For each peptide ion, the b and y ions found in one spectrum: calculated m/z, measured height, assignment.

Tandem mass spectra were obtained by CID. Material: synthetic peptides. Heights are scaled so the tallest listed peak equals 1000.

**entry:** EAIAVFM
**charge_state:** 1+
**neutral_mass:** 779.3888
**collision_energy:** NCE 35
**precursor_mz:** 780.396
297.127   50 = y2
314.171   30 = b3
385.208   210 = b4
396.195   20 = y3
467.232   90 = y4
484.277   1000 = b5
580.316   70 = y5
631.345   990 = b6
651.353   20 = y6
//

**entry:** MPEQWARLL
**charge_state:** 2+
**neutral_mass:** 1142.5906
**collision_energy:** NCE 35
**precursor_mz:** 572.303
229.101   30 = b2
245.186   60 = y2
358.143   70 = b3
401.287   90 = y3
450.213   230 = b7++
458.256   20 = y7++
472.324   130 = y4
486.202   110 = b4
506.755   1000 = b8++
658.404   140 = y5
672.281   30 = b5
743.318   20 = b6
786.462   140 = y6
899.419   110 = b7
915.505   70 = y7
1012.503   310 = b8
//

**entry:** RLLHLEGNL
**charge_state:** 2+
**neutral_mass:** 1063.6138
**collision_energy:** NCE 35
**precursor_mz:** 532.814
246.145   10 = y2
260.671   10 = b4++
270.192   10 = b2
303.166   30 = y3
317.213   20 = b5++
381.735   130 = b6++
383.277   80 = b3
410.245   70 = b7++
432.209   50 = y4
467.267   1000 = b8++
520.335   160 = b4
545.293   40 = y5
633.419   170 = b5
682.352   60 = y6
762.462   100 = b6
795.436   10 = y7
819.484   30 = b7
//

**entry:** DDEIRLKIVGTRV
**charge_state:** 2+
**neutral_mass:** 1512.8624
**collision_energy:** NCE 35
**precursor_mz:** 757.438
360.104   20 = b3
432.257   40 = y4
473.188   20 = b4
521.348   20 = y9++
531.325   40 = y5
541.814   10 = b9++
577.890   610 = y10++
620.848   20 = b11++
629.289   40 = b5
642.411   860 = y11++
644.409   70 = y6
698.899   350 = b12++
699.925   1000 = y12++
742.373   20 = b6
772.504   40 = y7
870.468   20 = b7
885.588   90 = y8
983.552   20 = b8
1082.620   30 = b9
//

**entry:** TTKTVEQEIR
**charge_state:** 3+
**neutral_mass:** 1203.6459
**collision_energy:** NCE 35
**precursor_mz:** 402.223
175.119   240 = y1
203.103   200 = b2
273.156   200 = y4++
288.203   360 = y2
330.682   200 = b6++
331.198   80 = b3
337.677   80 = y5++
394.711   80 = b7++
417.246   400 = y3
459.232   120 = b8++
501.783   1000 = y8++
531.314   80 = b5
545.304   520 = y4
552.306   360 = y9++
660.356   80 = b6
//

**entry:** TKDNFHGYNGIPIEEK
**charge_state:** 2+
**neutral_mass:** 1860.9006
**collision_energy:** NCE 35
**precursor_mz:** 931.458
276.155   80 = y2
345.177   20 = b3
405.198   50 = y3
459.220   30 = b4
482.220   20 = b8++
518.282   40 = y4
539.241   30 = b9++
567.752   20 = b10++
606.288   30 = b5
615.335   780 = y5
624.294   30 = b11++
628.817   80 = y11++
672.820   10 = b12++
702.351   40 = y12++
728.419   20 = y6
729.362   40 = b13++
743.347   180 = b6
759.373   110 = y13++
785.440   170 = y7
793.884   100 = b14++
800.369   80 = b7
816.886   150 = y14++
858.405   160 = b15++
880.934   50 = y15++
899.483   380 = y8
963.432   60 = b8
1062.547   40 = y9
1077.475   90 = b9
1119.568   290 = y10
1134.496   50 = b10
1247.580   1000 = b11
1256.627   170 = y11
1344.633   10 = b12
1403.695   30 = y12
1457.717   90 = b13
1517.738   30 = y13
1586.760   80 = b14
1632.765   20 = y14
1715.802   40 = b15
//

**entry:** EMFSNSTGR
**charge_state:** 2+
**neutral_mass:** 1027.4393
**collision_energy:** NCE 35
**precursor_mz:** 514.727
232.140   357 = y2
261.090   214 = b2
333.188   500 = y3
384.685   286 = y7++
408.159   71 = b3
420.220   1000 = y4
450.206   214 = y8++
534.263   500 = y5
621.295   714 = y6
768.363   786 = y7
//